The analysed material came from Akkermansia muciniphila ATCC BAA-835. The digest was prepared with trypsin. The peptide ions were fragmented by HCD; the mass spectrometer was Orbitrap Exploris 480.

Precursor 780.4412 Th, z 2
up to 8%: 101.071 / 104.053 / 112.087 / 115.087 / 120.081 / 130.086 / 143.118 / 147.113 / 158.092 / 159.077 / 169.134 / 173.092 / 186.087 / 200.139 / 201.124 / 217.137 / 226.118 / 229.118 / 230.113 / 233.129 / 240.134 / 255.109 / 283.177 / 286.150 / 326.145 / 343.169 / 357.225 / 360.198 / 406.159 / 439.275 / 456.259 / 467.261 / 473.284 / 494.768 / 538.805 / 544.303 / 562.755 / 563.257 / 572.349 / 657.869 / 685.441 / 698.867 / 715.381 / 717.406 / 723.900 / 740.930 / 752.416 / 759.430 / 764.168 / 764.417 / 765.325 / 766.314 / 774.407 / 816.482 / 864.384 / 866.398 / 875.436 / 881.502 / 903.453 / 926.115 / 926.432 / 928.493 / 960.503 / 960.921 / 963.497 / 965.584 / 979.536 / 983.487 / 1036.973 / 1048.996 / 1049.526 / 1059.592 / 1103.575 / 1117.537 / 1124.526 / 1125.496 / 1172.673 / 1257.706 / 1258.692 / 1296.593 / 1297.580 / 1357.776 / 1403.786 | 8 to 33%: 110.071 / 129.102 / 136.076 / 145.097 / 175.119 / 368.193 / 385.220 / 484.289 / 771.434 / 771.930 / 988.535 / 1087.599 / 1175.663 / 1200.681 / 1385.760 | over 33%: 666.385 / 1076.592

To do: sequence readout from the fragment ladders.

The precursor sits at m/z 780.4412 with charge 2+, so the neutral mass is 1558.868 Da.

Start at 19.018 (water plus a proton) and follow the y series from the C-terminus:
y1 175.119: +156.101 = R
y3 360.198: +185.079 = a gap (could be A + N, or G + Q, in either order)
y4 473.284: +113.086 = L/I
y5 572.349: +99.065 = V
y6 685.441: +113.092 = L/I
y7 816.482: +131.041 = M
y8 979.536: +163.054 = Y
y9 1076.592: +97.056 = P
y10 1175.663: +99.071 = V
Gap from the last y ion to MH+: 384.21 = a gap that this step does not resolve

b ladder (N-terminus first), start = proton (1.007):
b2 229.118: +228.111 = a gap (could be D + L/I, or E + V, or M + P, in either order)
b3 385.220: +156.102 = R
b4 484.289: +99.069 = V
b 875.436: +391.147 = a gap that this step does not resolve
b 988.535: +113.099 = L/I
b 1087.599: +99.064 = V
b 1200.681: +113.082 = L/I
b 1257.706: +57.025 = G
b 1385.760: +128.054 = Q
Taking water and the last b ion from MH+ leaves 156.10 = R

These singly charged ions give only part of the sequence: [gap 228.111]RVPYMLVLGQR. Any L could be I.

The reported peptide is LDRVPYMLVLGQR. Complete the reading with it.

228.111: LD, 228.111 by calculation
Whole peptide: calculated 1558.865 Da, measured 1558.868.

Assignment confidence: 0.99
Assigned peaks: 666.385 is y11++, 1076.592 is y9+, 1175.663 is y10+, 385.220 is b3+, 175.119 is y1+, 368.193 is b3-NH3+, 136.076 is imm Y, 771.930 is prec-NH3++, 771.434 is prec-H2O++, 1087.599 is b9+, 1200.681 is b10+, 988.535 is b8+, 1385.760 is b12+, 484.289 is b4+, 343.169 is y3-NH3+, 467.261 is b4-NH3+, 875.436 is b7+, 657.869 is y11-NH3++, 456.259 is y4-NH3+, 816.482 is y7+, 1257.706 is b11+, 979.536 is y8+, 229.118 is b2+, 473.284 is y4+, 685.441 is y6+, 494.768 is b8++, 715.381 is y12-NH3++, 1357.776 is a12+, 538.805 is y9++, 572.349 is y5+, 360.198 is y3+, 201.124 is a2+, 723.900 is y12++, 286.150 is y2-NH3+, 112.087 is imm R-NH3, 101.071 is imm Q, 357.225 is a3+, 158.092 is y1-NH3+, 186.087 is int(GQ), 544.303 is b9++, 717.406 is int(PYMLVL), 104.053 is imm M